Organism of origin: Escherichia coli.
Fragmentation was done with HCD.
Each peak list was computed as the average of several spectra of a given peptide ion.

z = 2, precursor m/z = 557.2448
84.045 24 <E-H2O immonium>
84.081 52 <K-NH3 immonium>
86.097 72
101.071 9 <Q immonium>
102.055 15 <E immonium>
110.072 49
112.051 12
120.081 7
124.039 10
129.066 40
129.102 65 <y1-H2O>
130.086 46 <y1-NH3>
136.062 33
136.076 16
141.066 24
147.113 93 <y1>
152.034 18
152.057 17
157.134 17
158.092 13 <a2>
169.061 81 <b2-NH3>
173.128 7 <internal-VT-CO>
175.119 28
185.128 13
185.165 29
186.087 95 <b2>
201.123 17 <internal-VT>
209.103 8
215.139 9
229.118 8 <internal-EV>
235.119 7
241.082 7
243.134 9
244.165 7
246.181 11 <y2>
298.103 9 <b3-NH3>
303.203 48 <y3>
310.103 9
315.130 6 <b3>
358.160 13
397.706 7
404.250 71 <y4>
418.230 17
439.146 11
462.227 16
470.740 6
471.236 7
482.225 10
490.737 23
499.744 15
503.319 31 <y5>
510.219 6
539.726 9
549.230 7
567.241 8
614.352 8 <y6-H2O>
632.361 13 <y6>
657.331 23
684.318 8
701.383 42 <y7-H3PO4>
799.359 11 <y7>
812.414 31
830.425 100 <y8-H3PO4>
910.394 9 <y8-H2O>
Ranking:
* GQES[Phospho]EVTGVK [high]
Modified residues: phosphorylation on S4
Bonds covered: 8 of 9
Protein match: Elongation factor G (fusA, P0A6M8)
Residues: 644-653
Protein's organism: Escherichia coli